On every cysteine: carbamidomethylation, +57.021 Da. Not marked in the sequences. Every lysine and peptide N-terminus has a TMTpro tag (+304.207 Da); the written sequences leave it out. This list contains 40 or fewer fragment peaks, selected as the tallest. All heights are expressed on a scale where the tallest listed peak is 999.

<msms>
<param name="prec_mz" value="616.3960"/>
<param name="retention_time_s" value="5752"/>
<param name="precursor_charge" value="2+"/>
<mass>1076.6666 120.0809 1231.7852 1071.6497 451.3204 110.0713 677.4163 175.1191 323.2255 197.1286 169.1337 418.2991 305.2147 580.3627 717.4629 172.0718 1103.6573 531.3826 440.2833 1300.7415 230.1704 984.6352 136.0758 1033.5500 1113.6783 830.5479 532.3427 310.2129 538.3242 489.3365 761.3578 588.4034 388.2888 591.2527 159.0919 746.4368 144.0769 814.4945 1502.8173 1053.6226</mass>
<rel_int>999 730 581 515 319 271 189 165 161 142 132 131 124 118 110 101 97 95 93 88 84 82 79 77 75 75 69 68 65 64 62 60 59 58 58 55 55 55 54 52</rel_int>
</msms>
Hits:
1. LLWIVQR, probable, 85%
2. none of these, unlikely, 15%
Modifications: only the fixed ones
Mass error: +0.1 ppm
Bond coverage: 5 of 6
Protein: Leucine rich repeat and Ig domain containing 3 (Lingo3, A0ABK0LAU1)
Species: Rattus norvegicus
Neutral mass: 1230.777 Da
Order taken from the database: V5-Q6
Interpreted peaks:
159.0919,Imm-W
175.1191,y(1)
305.2147,whole tag
418.2991,b(1)
531.3826,b(2)
717.4629,b(3)
814.4945,y(6)
830.5479,b(4)
1231.7852,p

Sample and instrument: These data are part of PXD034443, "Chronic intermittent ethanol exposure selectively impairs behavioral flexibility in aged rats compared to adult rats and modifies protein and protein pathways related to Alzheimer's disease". Organism(s): Rattus norvegicus. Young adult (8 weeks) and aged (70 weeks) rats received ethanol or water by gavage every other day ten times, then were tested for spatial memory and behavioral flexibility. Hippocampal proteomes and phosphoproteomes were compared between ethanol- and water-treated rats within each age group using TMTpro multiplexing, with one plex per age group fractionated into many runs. Recorded for this sample: material: hippocampus; time: young adult (8 weeks old at start); tmt mix: ethanol gavage and water gavage rats; fraction: 5. Proteolysis was carried out with trypsin. Recorded on Q Exactive HF.